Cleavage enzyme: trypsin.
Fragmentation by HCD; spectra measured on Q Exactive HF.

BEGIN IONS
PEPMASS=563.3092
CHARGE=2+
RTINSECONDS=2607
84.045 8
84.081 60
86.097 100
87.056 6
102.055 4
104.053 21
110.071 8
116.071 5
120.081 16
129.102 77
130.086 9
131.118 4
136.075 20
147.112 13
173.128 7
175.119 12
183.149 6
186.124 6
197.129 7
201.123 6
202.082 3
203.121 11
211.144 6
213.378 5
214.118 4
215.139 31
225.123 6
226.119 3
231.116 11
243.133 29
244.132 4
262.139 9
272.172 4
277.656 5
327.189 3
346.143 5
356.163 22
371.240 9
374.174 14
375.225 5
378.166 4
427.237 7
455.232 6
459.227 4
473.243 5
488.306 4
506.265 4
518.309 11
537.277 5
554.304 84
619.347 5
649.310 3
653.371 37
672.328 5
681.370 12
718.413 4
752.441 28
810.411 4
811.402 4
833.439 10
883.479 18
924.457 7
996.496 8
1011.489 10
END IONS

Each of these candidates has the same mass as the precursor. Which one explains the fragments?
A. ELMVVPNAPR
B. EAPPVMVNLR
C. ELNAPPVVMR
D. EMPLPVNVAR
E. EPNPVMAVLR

A: ELMVVPNAPR. Matching the b and y ions to the spectrum gives 11 for A, 1 for B, 3 for C, 1 for D and 2 for E.

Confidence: secure, 99%
Assigned peaks: 86.097 -> L/I immonium; 554.304 -> y5; 653.371 -> y6; 215.139 -> a2; 243.133 -> b2; 752.441 -> y7; 356.163 -> b3-18; 104.053 -> M immonium; 883.479 -> y8; 374.174 -> b3; 175.119 -> y1; 231.116 -> int MV; 203.121 -> int MV-28; 84.045 -> E-18 immonium; 427.237 -> int MVVP; 197.129 -> int VP; 87.056 -> N immonium; 455.232 -> b4-18; 225.123 -> b2-18; 277.656 -> y5^2+; 473.243 -> b4; 537.277 -> y5-17; 102.055 -> a1; 272.172 -> y2; 327.189 -> y6^2+